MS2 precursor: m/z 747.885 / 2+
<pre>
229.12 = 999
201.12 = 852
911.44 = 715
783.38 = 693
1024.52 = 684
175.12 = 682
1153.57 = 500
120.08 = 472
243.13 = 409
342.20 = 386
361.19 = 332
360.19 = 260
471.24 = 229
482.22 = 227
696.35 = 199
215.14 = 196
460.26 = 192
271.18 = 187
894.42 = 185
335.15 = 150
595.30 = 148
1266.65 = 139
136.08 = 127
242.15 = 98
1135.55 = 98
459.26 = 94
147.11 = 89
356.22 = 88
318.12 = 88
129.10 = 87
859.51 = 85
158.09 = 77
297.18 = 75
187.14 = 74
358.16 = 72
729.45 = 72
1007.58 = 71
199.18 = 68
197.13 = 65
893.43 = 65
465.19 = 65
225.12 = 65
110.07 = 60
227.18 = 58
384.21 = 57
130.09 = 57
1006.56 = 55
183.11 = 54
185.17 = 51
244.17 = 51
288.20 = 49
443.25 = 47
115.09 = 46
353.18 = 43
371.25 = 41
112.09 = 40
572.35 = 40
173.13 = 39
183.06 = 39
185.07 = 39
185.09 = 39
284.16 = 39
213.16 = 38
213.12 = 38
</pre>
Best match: DLLELQSTLFC(cam)R (0.99)
Monoisotopic mass: 1493.7548 Da; Bond coverage: 10 of 11; Organism: Spodoptera frugiperda; Observed mass: 1493.755 Da; Order taken from the database: D1-L2
Peak annotations:
175.12	y1
335.15	y2
482.22	y3
595.30	y4
696.35	y5
783.38	y6
911.44	y7
1024.52	y8
1153.57	y9
1266.65	y10
229.12	b2
342.20	b3
471.24	b4
158.09	y1-NH3
318.12	y2-NH3
465.19	y3-NH3
893.43	y7-H2O
894.42	y7-NH3
1135.55	y9-H2O
201.12	a2
443.25	a4
187.14	int(TL-CO)
197.13	int(TL-H2O)
199.18	int(LL-CO)
215.14	int(TL)
225.12	int(LE-H2O)
227.18	int(LL)
242.15	int(LQ)
243.13	int(LE)
356.22	int(LLE)
112.09	Imm-R-NH3
120.08	Imm-F

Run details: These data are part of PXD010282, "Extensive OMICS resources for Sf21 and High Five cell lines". Species listed for the study: Spodoptera frugiperda and Trichoplusia ni. Experimental condition: strain: Sf21; material: cells; extract: tryptic peptides, high pH reversed-phase prefractionated; method: MaxQuant Andromeda peak list, HCD FTMS. The digest was prepared with trypsin. Charge deconvolution was applied to those fragments whose charge was readable.